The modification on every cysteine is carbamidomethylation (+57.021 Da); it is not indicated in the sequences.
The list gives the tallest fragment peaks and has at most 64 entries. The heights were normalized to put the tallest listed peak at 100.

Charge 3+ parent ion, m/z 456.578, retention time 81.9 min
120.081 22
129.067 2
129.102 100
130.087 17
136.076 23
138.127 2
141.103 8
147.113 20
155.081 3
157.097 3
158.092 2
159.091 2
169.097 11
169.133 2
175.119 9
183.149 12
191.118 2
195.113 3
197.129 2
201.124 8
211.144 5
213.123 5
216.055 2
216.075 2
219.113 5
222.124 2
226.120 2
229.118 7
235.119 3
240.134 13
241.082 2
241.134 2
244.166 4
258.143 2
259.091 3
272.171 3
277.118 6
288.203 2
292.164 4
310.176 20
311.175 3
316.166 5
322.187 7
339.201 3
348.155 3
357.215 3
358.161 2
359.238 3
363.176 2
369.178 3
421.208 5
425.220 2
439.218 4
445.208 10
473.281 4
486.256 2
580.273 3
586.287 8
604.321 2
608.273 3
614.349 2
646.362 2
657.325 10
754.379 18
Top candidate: KVEEKPAFEYK (confident, 99%)
PTMs: none | Formula: C64H98N14O19 | Explained intensity: 65% | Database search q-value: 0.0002 | Source protein: Uncharacterized protein (AfA28D10.060c, Q6MYV7) | Residues: 67-77 | Taxon: Aspergillus fumigatus
Peak labels: 120.081 immonium F; 129.102 y1-H2O; 130.087 y1-NH3; 136.076 immonium Y; 147.113 y1; 211.144 b2-NH3; 235.119 b4-NH3++; 292.164 y2-H2O; 310.176 y2; 316.166 internal PAF; 339.201 b3-H2O; 348.155 internal AFE; 357.215 b3; 358.161 internal VEE; 369.178 y6-NH3++; 421.208 y3-H2O; 439.218 y3; 445.208 internal PAFE; 486.256 b4; 586.287 y4; 608.273 internal PAFEY; 614.349 b5; 657.325 y5; 754.379 y6

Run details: The analysed material came from Aspergillus fumigatus CEA10. Conditions of this sample: strain: CEA10; extract: SDS buffer extract. The proteins were cleaved with trypsin. Note that the instrument was Q Exactive HF.